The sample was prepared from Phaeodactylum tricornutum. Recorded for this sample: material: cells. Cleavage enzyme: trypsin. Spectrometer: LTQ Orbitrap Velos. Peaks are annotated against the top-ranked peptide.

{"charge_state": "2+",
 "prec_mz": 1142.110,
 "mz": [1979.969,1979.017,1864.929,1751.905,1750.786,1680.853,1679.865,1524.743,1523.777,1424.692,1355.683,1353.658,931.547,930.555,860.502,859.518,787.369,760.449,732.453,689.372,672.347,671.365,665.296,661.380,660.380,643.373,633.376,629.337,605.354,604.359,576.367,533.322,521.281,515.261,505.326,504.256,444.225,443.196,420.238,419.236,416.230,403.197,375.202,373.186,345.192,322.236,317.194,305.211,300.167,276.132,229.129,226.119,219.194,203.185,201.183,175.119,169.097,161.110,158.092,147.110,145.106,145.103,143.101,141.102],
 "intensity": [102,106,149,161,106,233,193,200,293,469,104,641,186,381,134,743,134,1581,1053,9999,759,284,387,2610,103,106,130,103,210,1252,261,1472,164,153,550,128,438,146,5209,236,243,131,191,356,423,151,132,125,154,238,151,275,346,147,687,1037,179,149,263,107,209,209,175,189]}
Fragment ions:
mz,ion
175.119,y1 +R
317.194,y3 +AA
521.281,y5 +GF
689.372,y7 +PA
1353.658,y13
1424.692,y14 +A
1523.777,y15 +V
1679.865,y17 +GV
420.238,b1 +[iTRAQ8plex]-D
533.322,b2 +L
604.359,b3 +A
661.380,b4 +G
760.449,b5 +V
859.518,b6 +V
930.555,b7 +A
158.092,y1-17
229.129,y2-17
300.167,y3-17
504.256,y5-17
672.347,y7-17
787.369,y8-17
643.373,b4-18
505.326,a2
576.367,a3
732.453,a5
141.102,int. AP-28
169.097,int. AP
226.119,int. PAG
276.132,int. AGF
373.186,int. PAGF
403.197,int. PTGF
444.225,int. PAGFA
515.261,int. PAGFAA
665.296,int. PTGFFD
305.211,intact tag
Proposed sequence: [iTRAQ8plex]-DLAGVVAPTGFFDPAGFAAR
Certainty: secure
Formula: C99[13C]7H159N26[15N]O29 | Calculated mass: 2282.2002 Da | Intensity explained: 85% | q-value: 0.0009 | Species: Phaeodactylum tricornutum | Neutral mass: 2282.205 Da